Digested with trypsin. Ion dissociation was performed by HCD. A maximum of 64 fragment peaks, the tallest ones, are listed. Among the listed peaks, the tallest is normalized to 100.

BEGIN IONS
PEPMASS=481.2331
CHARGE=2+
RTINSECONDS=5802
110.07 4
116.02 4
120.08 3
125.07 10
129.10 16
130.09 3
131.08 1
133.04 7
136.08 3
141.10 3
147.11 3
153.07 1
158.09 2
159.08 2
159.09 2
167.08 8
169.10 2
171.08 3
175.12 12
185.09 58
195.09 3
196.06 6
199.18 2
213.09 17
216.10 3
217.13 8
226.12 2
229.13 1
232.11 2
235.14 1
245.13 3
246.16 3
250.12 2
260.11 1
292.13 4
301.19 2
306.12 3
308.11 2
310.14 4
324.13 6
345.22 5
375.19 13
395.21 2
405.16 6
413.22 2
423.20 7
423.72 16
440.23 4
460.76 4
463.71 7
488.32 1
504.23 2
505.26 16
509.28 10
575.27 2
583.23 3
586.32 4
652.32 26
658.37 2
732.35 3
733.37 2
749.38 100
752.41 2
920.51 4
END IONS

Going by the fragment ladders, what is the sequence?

With a charge of 2+, the precursor at m/z 481.2331 amounts to 960.452 Da as a neutral molecule.

y ladder as read from the C-terminus, with water plus a proton (19.018) as the base:
y1 175.12: +156.10 = R
y2 246.16: +71.04 = A
y3 345.22: +99.06 = V
y4 505.26: +160.04 = C(+57.02)
y5 652.32: +147.06 = F
y6 749.38: +97.06 = P
From the final y ion to the whole peptide (MH+): 212.08 = tentatively D + P, order unknown

b series | from N-terminus | start H+ (1.007):
b2 213.09: +212.08 = tentatively D + P, order unknown
b3 310.14: +97.05 = P

The steps fix (212.08 Da)PFC(cam)VAR, where a mass stands for residues that they leave open.

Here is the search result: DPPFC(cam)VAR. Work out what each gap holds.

212.08 = DP (calculated 212.080)
The peptide's calculated mass is 960.449 Da.

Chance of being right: 0.99
Labelled peaks: immonium F 120.08 | immonium C(cam) 133.04 | y1-NH3 158.09 | y1 175.12 | a2 185.09 | b2 213.09 | int(PF-CO) 217.13 | y2-NH3 229.13 | int(C(cam)V-CO) 232.11 | int(PF) 245.13 | y2 246.16 | int(C(cam)V) 260.11 | b3-H2O 292.13 | int(FC(cam)) 308.11 | b3 310.14 | y3 345.22 | y6++ 375.19 | int(PFC(cam)) 405.16 | y7++ 423.72 | int(PFC(cam)V) 504.23 | y4 505.26 | int(PFC(cam)VA) 575.27 | y5 652.32 | y6-NH3 732.35 | y6 749.38